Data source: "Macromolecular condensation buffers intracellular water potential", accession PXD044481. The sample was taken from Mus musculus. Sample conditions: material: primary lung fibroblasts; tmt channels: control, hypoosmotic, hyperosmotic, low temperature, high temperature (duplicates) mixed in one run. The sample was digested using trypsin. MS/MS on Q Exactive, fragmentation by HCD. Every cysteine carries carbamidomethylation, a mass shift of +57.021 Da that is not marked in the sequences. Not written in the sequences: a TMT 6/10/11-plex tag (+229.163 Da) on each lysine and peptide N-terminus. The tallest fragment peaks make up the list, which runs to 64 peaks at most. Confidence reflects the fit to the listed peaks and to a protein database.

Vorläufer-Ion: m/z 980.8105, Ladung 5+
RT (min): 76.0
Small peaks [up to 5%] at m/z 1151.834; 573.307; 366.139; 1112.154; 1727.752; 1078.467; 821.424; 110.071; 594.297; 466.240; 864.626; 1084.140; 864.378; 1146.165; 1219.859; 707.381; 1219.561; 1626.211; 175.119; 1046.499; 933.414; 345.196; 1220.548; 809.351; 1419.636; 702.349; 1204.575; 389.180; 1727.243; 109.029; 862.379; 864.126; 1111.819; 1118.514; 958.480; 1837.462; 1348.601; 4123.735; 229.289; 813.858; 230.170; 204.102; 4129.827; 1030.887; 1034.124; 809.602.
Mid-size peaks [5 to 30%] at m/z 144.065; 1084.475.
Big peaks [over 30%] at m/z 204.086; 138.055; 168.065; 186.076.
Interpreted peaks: 175.119 -> y1 +R; 466.240 -> y4 +GSF; 594.297 -> y5 +Q; 707.381 -> y6 +I; 821.424 -> y7 +N; 958.480 -> y8 +H; 1118.514 -> y9 +C; 1219.561 -> y10 +T; 1348.601 -> y11 +E; 1419.636 -> y12 +A; 345.196 -> b1 +D; 573.307 -> b3 +LD; 702.349 -> b4 +E; 862.379 -> b5 +C; 933.414 -> b6 +A; 1046.499 -> b7 +L; 1204.575 -> b9 +GT; 809.351 -> y14-H2O++; 138.055 -> ox HexNAc fragment; 144.065 -> ox HexNAc fragment; 168.065 -> ox HexNAc-2H2O; 186.076 -> ox HexNAc-H2O; 204.086 -> ox HexNAc; 366.139 -> ox HexHexNAc; 864.126 -> Y1++++; 1084.140 -> Y0+++; 1151.834 -> Y1+++; 1727.243 -> Y1++; 110.071 -> imm. H; 230.170 -> cleaved tag; 864.378 -> Y1++++ 13C; 864.626 -> Y1++++ 13C2; 1084.475 -> Y0+++ 13C; 1727.752 -> Y1++ 13C
Sequences that fit:
  DLDECALGTHNCSEAETCHNIQGSFR carrying about 1648 Da of N-glycan of unsettled composition, taking the precursor as the M+2 isotope peak (fairly confident, 90%)